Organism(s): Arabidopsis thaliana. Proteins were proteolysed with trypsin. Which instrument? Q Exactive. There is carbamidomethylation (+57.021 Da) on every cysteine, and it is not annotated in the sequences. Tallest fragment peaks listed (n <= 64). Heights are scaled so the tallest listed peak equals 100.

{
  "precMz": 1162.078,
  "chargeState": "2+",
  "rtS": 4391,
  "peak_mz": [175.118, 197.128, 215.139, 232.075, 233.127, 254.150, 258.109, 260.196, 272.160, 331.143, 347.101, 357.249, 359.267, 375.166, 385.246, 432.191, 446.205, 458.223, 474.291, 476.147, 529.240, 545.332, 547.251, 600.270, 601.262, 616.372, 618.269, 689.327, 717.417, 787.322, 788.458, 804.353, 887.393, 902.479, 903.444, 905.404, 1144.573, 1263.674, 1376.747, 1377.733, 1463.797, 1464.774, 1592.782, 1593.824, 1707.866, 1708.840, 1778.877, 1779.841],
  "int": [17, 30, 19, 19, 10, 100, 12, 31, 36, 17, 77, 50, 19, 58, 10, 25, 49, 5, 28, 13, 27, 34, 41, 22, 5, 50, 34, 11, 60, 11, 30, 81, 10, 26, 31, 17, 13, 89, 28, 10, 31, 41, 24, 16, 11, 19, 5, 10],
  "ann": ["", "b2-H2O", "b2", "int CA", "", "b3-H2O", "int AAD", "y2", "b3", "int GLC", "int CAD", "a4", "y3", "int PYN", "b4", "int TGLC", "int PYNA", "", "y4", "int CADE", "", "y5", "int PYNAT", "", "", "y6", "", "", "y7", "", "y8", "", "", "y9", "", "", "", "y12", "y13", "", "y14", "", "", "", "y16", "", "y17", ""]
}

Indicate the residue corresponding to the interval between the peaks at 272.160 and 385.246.
The gap comes to 113.086. The residue that fits is leucine or isoleucine (L/I), residue mass 113.084.

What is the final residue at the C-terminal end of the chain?
K, lysine.

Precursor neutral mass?
2322.141 Da, found by subtracting 1.00728 from the m/z and multiplying the difference by 2.

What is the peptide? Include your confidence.
1) LTGLCADESLTPYNATAADVLK, 0.99

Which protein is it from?
DnaJ homolog subfamily C GRV2 (GRV2, F4IVL6), residues 1813 to 1834 (not unique: other genes encoding it, 4).

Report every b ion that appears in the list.
b2, b3 and b4.